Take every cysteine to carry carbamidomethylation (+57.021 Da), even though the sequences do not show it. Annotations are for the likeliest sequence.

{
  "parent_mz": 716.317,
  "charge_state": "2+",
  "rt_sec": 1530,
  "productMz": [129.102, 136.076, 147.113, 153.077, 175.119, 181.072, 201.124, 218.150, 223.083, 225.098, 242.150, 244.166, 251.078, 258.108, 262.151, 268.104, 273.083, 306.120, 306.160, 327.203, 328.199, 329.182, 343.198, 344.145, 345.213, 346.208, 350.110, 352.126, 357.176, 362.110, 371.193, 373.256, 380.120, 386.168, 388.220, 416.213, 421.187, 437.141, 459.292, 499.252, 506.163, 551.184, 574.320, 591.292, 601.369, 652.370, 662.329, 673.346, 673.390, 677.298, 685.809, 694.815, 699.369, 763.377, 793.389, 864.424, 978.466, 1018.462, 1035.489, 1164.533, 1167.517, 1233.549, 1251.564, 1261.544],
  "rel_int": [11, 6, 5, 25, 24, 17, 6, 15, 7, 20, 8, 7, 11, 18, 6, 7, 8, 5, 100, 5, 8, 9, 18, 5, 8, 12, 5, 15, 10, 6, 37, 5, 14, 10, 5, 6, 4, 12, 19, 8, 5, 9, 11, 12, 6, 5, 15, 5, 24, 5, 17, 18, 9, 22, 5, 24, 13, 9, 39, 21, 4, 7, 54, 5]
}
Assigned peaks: {"y1 +R": 175.119, "y2 +M": 306.160, "y3 +D": 421.187, "y5 +GL": 591.292, "y6 +A": 662.329, "y7 +T": 763.377, "y8 +T": 864.424, "y9 +N": 978.466, "y10 +G": 1035.489, "y11 +E": 1164.533, "y12 +S": 1251.564, "b1 +(+43.01)-H": 181.072, "b2 +S": 268.104, "y10-17": 1018.462, "y12-18": 1233.549, "b5-17": 551.184, "a1": 153.077, "internal-AGL": 242.150, "internal-TAGL": 343.198, "internal-AGLD": 357.176}
Matches: {"(+43.01)-HSEGNTTAGLDMR": 0.99}
Chemical formula: C55H90N20O23S; Backbone bonds with an ion: 11 of 12; Order taken from the database: G9-L10

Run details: The sample was sourced from Homo sapiens. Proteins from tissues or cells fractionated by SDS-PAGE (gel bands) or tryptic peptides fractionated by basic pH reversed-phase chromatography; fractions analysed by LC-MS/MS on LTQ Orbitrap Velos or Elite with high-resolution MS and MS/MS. Conditions of this sample: clinical group: histologically normal; time: adult; material: CD4+ T cells; extract: basic reversed-phase peptide fractionation; method: basic reversed-phase fractionation, LTQ Orbitrap Elite; fraction: 11. Fragment ions were generated by HCD.